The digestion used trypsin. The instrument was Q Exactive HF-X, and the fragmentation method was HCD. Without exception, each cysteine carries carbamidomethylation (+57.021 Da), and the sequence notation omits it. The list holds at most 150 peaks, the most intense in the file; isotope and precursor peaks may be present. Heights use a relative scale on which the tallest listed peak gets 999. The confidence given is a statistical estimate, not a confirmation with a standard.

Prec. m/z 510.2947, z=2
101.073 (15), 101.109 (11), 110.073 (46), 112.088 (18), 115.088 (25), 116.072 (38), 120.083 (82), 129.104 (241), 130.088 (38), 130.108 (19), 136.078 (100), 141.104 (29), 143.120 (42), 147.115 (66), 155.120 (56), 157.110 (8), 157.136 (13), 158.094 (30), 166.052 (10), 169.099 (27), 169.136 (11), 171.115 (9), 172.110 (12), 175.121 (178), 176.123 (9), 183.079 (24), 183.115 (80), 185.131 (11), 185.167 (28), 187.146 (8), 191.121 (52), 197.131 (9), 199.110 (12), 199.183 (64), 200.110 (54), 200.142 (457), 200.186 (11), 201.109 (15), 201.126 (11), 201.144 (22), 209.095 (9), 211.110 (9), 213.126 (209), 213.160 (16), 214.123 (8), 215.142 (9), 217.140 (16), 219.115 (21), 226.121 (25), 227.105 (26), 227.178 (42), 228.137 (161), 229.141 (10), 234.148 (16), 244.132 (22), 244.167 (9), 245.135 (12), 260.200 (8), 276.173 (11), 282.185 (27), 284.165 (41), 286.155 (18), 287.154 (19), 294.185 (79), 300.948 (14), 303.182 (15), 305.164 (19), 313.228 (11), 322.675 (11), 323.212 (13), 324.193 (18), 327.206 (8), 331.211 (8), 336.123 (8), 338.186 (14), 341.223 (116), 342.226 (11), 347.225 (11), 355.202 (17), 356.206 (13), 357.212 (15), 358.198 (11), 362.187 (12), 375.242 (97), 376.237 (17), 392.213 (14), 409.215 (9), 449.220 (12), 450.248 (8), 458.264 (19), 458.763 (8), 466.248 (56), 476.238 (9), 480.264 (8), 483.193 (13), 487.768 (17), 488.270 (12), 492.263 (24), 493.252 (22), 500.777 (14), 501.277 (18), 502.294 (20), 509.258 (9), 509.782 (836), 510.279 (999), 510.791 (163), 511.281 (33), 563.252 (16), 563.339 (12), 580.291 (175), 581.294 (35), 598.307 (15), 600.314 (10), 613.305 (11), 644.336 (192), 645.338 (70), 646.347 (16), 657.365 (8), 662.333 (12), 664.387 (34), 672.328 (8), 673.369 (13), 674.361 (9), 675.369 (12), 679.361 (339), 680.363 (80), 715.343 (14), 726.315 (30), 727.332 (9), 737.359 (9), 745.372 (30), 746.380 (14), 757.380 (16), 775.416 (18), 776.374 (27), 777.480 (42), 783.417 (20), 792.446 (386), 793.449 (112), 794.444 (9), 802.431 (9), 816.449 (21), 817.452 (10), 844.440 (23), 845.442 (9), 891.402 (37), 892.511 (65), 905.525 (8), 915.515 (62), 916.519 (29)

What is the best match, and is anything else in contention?
  NLLVNYQR [confident]

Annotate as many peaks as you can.
175.121 -> y1 | 303.182 -> y2 | 466.248 -> y3 | 580.291 -> y4 | 679.361 -> y5 | 792.446 -> y6 | 905.525 -> y7 | 228.137 -> b2 | 341.223 -> b3 | 157.110 -> y1-H2O | 158.094 -> y1-NH3 | 286.155 -> y2-NH3 | 449.220 -> y3-NH3 | 662.333 -> y5-NH3 | 775.416 -> y6-NH3 | 211.110 -> b2-NH3 | 323.212 -> b3-H2O | 324.193 -> b3-NH3 | 200.142 -> a2 | 313.228 -> a3 | 199.183 -> LL-CO internal | 214.123 -> VN internal | 227.178 -> LL internal | 327.206 -> LVN internal | 101.073 -> immonium Q | 112.088 -> immonium R-NH3 | 136.078 -> immonium Y | 176.123 -> y1 isotope | 200.186 -> LL-CO internal isotope | 229.141 -> b2 isotope | 342.226 -> b3 isotope | 581.294 -> y4 isotope | 680.363 -> y5 isotope | 793.449 -> y6 isotope
Another precursor seems to contribute: KDYGFDFK, charge 2, m/z 510.25; its peaks: 147.115 -> y1 | 244.132 -> b2 | 294.185 -> y2 | 409.215 -> y3 | 613.305 -> y5 | 726.315 -> b6 | 776.374 -> y6 | 891.402 -> y7